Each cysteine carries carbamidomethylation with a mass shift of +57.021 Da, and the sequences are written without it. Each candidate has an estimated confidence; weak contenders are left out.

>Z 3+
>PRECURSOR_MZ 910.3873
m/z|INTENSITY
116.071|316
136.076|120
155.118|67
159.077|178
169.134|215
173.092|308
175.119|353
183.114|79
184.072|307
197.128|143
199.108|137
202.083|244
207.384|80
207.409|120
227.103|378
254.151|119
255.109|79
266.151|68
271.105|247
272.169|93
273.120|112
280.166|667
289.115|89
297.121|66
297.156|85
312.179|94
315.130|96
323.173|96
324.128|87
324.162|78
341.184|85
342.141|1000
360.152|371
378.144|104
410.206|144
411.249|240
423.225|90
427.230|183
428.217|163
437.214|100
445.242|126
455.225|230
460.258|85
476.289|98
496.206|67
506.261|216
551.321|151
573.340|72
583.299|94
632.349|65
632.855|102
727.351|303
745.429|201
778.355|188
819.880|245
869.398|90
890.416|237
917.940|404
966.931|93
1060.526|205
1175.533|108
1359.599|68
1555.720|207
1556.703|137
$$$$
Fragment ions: 175.119 y1, 312.179 y2, 411.249 y3, 583.299 y5, 727.351 y7, 890.416 y8, 1060.526 y10, 159.077 b2, 273.120 b3, 360.152 b4, 1359.599 y13-H3PO4, 1555.720 y15-H3PO4, 778.355 y15-H3PO4^2+, 966.931 y18-H3PO4^2+, 255.109 b3-H2O, 342.141 b4-H2O, 455.225 b5-H2O, 184.072 int(GSG-H2O), 202.083 int(GSG), 271.105 int(SNS-H2O), 289.115 int(SNS), 378.144 int(PVT(+79.97)), 423.225 int(PEPV), 136.076 immonium Y
Peptide call: ASNSIPEPVT(+79.97)PVS(+79.97)DDGLYGSGDVHR [near certain, 99%]
PTMs: phosphorylation on T10 and phosphorylation on S13 | Elemental formula: C109H171N31O47P2 | Matched intensity: 46% | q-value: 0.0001 | Measured neutral mass: 2728.140 Da | Residues whose order the peaks leave open: A1-S2, I5-D15, G16-L17, G19-S20, G21-D22

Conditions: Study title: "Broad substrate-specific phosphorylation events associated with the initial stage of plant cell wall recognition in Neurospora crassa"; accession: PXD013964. Species of origin: Neurospora crassa. The sample: strain: FGSC 2489; genotype: wild type; medium: Vogel's salts, pre-grown on 2% sucrose; treatment: cellobiose; dose: 0.5%; time: 2 minute; extract: IMAC phosphopeptide enrichment. Proteins were proteolysed with trypsin. The spectra were recorded on Q Exactive.